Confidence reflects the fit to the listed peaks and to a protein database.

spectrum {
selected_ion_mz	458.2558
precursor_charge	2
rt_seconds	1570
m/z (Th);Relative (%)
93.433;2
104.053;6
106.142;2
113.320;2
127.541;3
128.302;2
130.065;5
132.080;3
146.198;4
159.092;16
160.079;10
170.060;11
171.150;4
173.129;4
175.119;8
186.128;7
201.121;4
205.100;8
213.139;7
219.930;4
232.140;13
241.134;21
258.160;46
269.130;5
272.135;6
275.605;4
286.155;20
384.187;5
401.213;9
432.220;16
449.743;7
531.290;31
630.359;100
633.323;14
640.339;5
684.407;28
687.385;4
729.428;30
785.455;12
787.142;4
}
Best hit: WVVVAEGR
Match probability: 0.99
PTMs: none
Calculated monoisotopic mass: 914.4974 Da
Explained intensity: 58%
Backbone bonds with an ion: 6 of 7
Source protein: Galactose-1-phosphate uridylyltransferase (galT, A0A0D8FXY7)
Protein positions: 15-22
Residues whose order the peaks leave open: A5-E6
Peak annotations: 159.092 [imm. W] | 175.119 [y1] | 232.140 [y2] | 258.160 [a2] | 286.155 [b2] | 432.220 [y4] | 449.743 [precursor-NH3^2+] | 531.290 [y5] | 630.359 [y6] | 729.428 [y7]

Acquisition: Source species: Ferrimicrobium acidiphilum DSM 19497. Experimental condition: strain: DSM 19497; material: cells. Cleavage enzyme: trypsin. Fragment spectra were generated by HCD and measured on Orbitrap Fusion.